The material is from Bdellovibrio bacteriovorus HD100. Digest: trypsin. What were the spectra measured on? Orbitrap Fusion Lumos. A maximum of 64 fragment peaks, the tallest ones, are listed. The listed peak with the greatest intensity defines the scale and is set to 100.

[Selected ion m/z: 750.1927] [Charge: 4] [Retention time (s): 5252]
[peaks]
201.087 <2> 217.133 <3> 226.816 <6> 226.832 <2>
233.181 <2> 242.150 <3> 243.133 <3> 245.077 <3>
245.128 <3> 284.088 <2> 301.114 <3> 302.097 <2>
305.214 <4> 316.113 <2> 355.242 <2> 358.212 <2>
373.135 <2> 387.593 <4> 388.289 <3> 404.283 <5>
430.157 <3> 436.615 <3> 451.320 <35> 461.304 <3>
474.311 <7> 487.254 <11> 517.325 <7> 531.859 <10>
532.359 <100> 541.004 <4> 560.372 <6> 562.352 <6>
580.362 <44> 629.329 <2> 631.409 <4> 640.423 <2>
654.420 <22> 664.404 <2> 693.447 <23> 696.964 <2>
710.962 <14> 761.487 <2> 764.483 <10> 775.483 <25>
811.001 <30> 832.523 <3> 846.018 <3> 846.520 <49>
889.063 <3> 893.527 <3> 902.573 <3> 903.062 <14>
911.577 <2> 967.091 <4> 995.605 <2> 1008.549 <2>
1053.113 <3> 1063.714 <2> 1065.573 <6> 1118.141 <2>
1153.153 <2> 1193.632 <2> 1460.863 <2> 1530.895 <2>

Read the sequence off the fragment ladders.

The neutral mass of the precursor (m/z 750.1927, 4+) is 2996.742 Da.

y ladder, read from the C-terminal end, beginning with water plus a proton (19.018):
y1 451.320: +432.302 = K(+304.21)
y2 580.362: +129.042 = E
y3 693.447: +113.085 = L/I
y4 764.483: +71.036 = A
y5 893.527: +129.044 = E
y6 1008.549: +115.022 = D
y7 1065.573: +57.024 = G
y8 1193.632: +128.059 = Q
From the final y ion to the whole peptide (MH+): 1804.12 = residues not identified by this step

Reading the b ions from the N-terminus, with a proton (1.007) as the start:
b1 404.283: +403.276 = V with the terminal +304.21
b2 461.304: +57.021 = G
b3 560.372: +99.068 = V
b4 631.409: +71.037 = A
b5 1063.714: +432.305 = K(+304.21)

Across the two ladders, b 1063.714 to the complement of y 1193.632: 741.41 = residues not identified by this step

What the steps support is (tmtpro)-VGVAK(tmtpro)[741.41 Da]QGDEALEK(tmtpro); they leave the rest open. L is written for L/I.

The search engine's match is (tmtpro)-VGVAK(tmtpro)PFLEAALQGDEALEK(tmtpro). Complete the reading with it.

741.41 = PFLEAAL (calculated 741.406)
Whole peptide: calculated 2996.737 Da, measured 2996.742.

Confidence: near certain
Peak assignments: 201.087: EA internal | 217.133: PF-CO internal | 242.150: LQ internal | 243.133: LE internal | 245.077: DE internal | 245.128: PF internal | 284.088: GDE-H2O internal | 301.114: QGD internal | 302.097: GDE internal | 305.214: cleaved tag | 316.113: DEA internal | 358.212: PFL internal | 373.135: GDEA internal | 404.283: b1 | 430.157: QGDE internal | 451.320: y1 | 461.304: b2 | 487.254: PFLE internal | 532.359: b5 2+ | 560.372: b3 | 562.352: y2-H2O | 580.362: y2 | 629.329: PFLEAA internal | 631.409: b4 | 654.420: b7 2+ | 693.447: y3 | 710.962: b8 2+ | 764.483: y4 | 775.483: b9 2+ | 811.001: b10 2+ | 846.520: b11 2+ | 893.527: y5 | 903.062: b12 2+ | 967.091: b13 2+ | 995.605: b14 2+ | 1008.549: y6 | 1053.113: b15 2+ | 1063.714: b5 | 1065.573: y7 | 1153.153: b17 2+ | 1193.632: y8